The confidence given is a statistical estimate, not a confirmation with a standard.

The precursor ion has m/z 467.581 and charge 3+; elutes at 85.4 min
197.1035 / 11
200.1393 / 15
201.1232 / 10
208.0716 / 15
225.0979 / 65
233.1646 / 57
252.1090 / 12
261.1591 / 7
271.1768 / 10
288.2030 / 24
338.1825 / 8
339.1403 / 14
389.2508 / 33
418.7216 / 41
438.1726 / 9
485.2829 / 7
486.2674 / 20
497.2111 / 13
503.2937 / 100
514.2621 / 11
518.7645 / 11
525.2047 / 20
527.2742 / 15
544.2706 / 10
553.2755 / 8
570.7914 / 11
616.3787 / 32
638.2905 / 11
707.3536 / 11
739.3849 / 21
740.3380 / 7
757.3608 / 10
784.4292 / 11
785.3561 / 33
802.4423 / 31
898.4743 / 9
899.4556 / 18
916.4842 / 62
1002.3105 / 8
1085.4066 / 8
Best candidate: FLSHNGEINTLR
How sure: secure, 99%
Runners-up: none close
Share of listed intensity explained: 76%
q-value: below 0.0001
Organism: Chlorobaculum tepidum
Residues whose order the peaks leave open: F1-L2, G6-E7, L11-R12
Annotation: 197.1035 int(SH-CO); 201.1232 int(LS); 225.0979 int(SH); 233.1646 a_2; 252.1090 int(HN); 261.1591 b_2; 271.1768 y_2-NH3; 288.2030 y_2; 338.1825 int(LSH); 339.1403 int(SHN); 389.2508 y_3; 438.1726 int(HNGE); 485.2829 y_4-H2O; 486.2674 y_4-NH3; 503.2937 y_4; 518.7645 y_9-NH3^2; 527.2742 y_9^2; 570.7914 y_10^2; 616.3787 y_5; 757.3608 a_7; 784.4292 y_7-H2O; 785.3561 b_7; 802.4423 y_7; 898.4743 y_8-H2O; 899.4556 y_8-NH3; 916.4842 y_8

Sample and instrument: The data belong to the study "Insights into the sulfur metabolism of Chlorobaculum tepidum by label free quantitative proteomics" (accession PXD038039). The sample comes from Chlorobaculum tepidum TLS. The sample: material: whole cell lysate; time: 40 hours post incubation. Cleaved with trypsin. Fragment ions were generated by HCD.